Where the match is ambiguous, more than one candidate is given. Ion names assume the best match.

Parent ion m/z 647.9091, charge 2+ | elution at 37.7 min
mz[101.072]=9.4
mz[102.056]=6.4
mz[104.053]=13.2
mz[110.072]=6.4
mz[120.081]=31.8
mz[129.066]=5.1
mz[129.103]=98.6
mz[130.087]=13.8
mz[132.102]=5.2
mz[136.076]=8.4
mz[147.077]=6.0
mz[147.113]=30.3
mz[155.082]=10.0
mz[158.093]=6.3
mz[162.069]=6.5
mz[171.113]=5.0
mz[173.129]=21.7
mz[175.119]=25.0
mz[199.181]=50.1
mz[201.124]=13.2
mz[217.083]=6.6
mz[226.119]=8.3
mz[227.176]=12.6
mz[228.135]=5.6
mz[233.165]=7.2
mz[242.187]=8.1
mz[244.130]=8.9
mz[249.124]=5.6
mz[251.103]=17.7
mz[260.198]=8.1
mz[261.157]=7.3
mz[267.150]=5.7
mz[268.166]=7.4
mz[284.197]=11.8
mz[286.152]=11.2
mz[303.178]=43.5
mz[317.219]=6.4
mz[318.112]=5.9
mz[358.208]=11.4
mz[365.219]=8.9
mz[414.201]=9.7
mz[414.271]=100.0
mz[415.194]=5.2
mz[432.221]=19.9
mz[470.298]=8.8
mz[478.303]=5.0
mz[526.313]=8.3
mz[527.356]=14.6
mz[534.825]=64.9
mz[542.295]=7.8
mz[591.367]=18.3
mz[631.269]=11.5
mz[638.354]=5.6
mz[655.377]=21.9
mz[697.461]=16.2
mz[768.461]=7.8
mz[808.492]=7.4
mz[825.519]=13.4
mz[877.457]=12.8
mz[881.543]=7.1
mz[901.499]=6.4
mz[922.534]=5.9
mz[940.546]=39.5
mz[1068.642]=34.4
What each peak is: 147.11 y(1)+ +K, 260.20 y(2)+ +I, 317.22 y(3)+ +G, 414.27 y(4)+ +P, 527.36 y(5)+ +I, 697.46 y(7)+ +GI, 825.52 y(8)+ +Q, 940.55 y(9)+ +D, 1068.64 y(10)+ +K, 534.83 y(10)++, 591.37 y(11)++ +I, 227.18 b(2)+ +II, 470.30 b(4)+ +KD, 655.38 b(6)+ +QG, 768.46 b(7)+ +I, 881.54 b(8)+ +I, 129.10 y(1)-H2O+, 130.09 y(1)-NH3+, 242.19 y(2)-H2O+, 808.49 y(8)-NH3+, 922.53 y(9)-H2O+, 526.31 y(10)-NH3++, 638.35 b(6)-NH3+, 199.18 a(2)+, 155.08 int PG, 171.11 int GI, 244.13 int KD, 268.17 int IPG, 284.20 int GII, 414.20 int DQGI, 101.07 imm. Q
Sequences that fit: {"IIKDQGIIPGIK": "near certain"}
Modifications: none | Molecular formula: C60H107N15O16 | Theoretical neutral mass: 1293.8020 Da | Precursor error: +1.3 ppm | Explained intensity: 64% | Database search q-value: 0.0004 | Source protein: Fructose-bisphosphate aldolase (LOC116288771, A0A6P8H7K2) | Order not shown by the fragments: none

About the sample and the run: Source organism: Actinia fragacea. Sample details: extract: SDT buffer protein extract, trypsin digest. Enzymatic digestion was performed using trypsin. Fragmentation by HCD; spectra measured on Q Exactive HF.